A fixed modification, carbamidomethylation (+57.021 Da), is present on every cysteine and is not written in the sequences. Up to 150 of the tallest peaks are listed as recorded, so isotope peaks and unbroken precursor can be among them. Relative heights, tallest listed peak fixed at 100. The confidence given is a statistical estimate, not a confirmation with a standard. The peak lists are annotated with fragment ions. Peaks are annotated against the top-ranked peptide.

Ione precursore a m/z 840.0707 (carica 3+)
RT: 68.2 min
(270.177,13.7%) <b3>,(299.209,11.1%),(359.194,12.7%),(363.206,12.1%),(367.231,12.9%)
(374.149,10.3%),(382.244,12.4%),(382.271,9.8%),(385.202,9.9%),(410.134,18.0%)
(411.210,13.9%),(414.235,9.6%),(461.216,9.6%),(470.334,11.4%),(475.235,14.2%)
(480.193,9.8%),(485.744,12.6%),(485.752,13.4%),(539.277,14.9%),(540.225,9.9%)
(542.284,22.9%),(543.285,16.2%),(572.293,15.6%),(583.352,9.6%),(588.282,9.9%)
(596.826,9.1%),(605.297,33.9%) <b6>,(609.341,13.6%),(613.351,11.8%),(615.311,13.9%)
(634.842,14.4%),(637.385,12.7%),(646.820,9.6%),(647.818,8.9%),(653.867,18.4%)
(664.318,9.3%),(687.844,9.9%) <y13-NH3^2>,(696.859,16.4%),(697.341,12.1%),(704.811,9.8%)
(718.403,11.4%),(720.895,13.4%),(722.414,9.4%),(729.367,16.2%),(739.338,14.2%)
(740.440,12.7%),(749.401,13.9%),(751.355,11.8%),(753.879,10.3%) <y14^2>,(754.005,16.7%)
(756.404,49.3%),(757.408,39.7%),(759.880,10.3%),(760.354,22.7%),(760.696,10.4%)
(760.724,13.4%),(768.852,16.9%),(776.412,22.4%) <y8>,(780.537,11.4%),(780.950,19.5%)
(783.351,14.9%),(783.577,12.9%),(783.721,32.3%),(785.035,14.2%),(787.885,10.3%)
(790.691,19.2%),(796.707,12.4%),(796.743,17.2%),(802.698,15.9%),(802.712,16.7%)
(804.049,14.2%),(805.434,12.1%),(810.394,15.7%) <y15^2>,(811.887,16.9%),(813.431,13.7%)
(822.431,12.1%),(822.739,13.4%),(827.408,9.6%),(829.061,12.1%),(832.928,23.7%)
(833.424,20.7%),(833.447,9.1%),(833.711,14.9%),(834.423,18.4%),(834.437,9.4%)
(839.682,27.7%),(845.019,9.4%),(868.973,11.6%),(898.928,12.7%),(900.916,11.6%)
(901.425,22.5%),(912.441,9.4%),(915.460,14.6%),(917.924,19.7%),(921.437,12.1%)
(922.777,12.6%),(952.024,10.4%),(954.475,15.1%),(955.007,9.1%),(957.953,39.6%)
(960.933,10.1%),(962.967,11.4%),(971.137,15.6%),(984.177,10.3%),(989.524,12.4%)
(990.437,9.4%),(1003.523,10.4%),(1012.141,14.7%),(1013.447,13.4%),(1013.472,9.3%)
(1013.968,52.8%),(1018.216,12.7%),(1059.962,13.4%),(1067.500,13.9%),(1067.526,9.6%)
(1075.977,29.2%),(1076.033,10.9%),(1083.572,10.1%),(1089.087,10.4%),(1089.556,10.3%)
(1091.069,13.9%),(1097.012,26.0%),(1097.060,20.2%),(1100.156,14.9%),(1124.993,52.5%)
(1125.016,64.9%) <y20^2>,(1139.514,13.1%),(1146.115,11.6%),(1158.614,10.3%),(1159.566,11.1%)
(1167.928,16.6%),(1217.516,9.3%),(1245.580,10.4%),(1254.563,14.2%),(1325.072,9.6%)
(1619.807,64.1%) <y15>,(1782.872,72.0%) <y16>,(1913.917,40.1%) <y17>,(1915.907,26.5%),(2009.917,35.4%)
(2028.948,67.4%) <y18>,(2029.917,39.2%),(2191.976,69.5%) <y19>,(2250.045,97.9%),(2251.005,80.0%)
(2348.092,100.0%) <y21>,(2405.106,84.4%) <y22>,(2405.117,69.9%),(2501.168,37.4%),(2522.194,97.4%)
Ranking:
1. LGVGYDMYLDDMNRVGISVEGSK: 90%
Mods: none; Formula: C108H172N28O37S2; Matched intensity: 22%; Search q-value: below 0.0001; Organism: Chryseobacterium nematophagum; Precursor neutral mass: 2517.190 Da; Order taken from the database: D10-V15, G16-K23

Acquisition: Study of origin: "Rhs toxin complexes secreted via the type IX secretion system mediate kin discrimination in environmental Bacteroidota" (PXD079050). The sample comes from Chryseobacterium nematophagum. Experimental condition: material: culture supernatant (secreted proteins); genotype: wild type; time: overnight culture; extract: TCA precipitation. Enzymatic digestion was performed using trypsin. Measured on timsTOF HT.